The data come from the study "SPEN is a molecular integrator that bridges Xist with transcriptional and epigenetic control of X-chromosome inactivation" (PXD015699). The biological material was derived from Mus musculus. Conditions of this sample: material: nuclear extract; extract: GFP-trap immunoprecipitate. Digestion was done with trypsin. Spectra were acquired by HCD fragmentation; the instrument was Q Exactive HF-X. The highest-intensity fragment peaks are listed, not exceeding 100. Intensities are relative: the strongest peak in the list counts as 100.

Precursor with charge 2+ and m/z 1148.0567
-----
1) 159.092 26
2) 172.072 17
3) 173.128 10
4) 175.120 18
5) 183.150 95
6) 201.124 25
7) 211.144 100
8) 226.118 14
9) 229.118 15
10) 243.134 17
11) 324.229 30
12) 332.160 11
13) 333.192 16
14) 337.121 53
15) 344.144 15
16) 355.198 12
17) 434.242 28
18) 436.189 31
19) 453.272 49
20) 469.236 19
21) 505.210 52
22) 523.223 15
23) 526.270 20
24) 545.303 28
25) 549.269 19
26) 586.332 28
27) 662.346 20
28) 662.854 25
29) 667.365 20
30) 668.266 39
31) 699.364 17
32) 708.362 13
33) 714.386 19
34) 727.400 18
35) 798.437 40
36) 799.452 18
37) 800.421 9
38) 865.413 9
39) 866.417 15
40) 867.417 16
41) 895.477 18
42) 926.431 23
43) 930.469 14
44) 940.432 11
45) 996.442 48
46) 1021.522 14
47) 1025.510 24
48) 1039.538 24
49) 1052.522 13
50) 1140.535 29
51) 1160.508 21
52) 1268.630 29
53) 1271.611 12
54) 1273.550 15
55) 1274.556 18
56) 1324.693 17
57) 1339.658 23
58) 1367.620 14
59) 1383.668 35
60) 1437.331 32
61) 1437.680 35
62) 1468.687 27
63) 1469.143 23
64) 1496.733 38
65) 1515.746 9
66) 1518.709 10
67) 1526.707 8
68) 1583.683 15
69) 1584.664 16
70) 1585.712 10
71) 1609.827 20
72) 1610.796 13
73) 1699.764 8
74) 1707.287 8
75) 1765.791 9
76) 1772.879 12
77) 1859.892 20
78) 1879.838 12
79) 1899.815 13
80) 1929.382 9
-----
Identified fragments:
175.120 → y1 +R
545.303 → y5
708.362 → y6 +Y
926.431 → y8 +SM
1025.510 → y9 +V
1140.535 → y10 +D
1268.630 → y11 +K
1383.668 → y12 +D
1496.733 → y13 +L
1609.827 → y14 +L
1772.879 → y15 +Y
1859.892 → y16 +S
930.469 → y16++
337.121 → b2 +[Acetyl]-MY
436.189 → b3 +V
523.223 → b4 +S
1052.522 → y18-H2O++
505.210 → b4-H2O
668.266 → b5-H2O
ID: [Acetyl]-MYVSYLLDKDVSMYPSSVR, confident
Chemical formula: C103H159N23O32S2; Explained intensity: 28%; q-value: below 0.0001; Taxon: Mus musculus; Neutral mass: 2294.099 Da; Order not shown by the fragments: M1-Y2, S12-M13, P15-V18